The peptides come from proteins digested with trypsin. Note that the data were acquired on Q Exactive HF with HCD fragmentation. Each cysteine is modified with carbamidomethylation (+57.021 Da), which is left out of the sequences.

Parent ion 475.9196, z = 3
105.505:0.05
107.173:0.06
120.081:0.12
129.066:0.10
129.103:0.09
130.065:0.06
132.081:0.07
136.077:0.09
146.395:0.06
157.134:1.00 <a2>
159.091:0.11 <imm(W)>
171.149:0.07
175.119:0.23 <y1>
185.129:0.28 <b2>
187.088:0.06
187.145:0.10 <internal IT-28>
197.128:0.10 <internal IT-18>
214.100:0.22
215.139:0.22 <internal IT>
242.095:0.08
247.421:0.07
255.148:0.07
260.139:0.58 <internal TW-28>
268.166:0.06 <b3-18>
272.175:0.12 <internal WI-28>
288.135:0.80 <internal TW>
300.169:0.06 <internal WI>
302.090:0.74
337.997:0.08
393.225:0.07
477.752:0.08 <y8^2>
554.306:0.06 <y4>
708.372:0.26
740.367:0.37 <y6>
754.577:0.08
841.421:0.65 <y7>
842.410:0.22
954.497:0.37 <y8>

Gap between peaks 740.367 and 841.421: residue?
Gap of 101.054 observed, consistent with residue mass 101.048 for threonine (T).

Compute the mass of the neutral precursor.
Neutral mass = 3 × (m/z − 1.00728) = 1424.737 Da.

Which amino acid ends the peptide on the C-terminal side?
Arginine [R].

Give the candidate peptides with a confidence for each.
- AITWITGEEHIR (confidence 99%)

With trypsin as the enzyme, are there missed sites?
None present.